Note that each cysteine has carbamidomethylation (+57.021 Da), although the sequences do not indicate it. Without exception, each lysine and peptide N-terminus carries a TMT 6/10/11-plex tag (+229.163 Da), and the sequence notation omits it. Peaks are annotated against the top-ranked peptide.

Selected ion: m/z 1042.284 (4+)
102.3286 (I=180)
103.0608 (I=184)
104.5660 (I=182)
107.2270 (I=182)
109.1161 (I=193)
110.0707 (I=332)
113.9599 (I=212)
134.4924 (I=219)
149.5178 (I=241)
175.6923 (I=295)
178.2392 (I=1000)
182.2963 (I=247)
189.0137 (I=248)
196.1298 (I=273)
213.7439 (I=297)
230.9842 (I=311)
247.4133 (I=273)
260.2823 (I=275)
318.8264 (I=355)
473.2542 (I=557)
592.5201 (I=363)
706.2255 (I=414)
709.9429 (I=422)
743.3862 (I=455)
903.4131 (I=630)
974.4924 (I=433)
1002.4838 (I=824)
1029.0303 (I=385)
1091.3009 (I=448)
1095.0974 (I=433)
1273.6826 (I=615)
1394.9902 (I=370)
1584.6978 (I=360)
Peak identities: [(1273.6826, "y9"), (473.2542, "b3 +AGD"), (743.3862, "b6 +VGN"), (903.4131, "b7 +C"), (1002.4838, "b8 +V"), (974.4924, "a8"), (110.0707, "imm. H")]
Best match: AGDVGNCVPGLHQEDEASEELKVPAQEITEEK (60%); another sequence or form (40%)

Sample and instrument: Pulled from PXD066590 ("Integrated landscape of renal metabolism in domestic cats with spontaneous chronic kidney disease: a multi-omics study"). The sample comes from Felis catus. Digest: trypsin. The instrument was Orbitrap Fusion Lumos.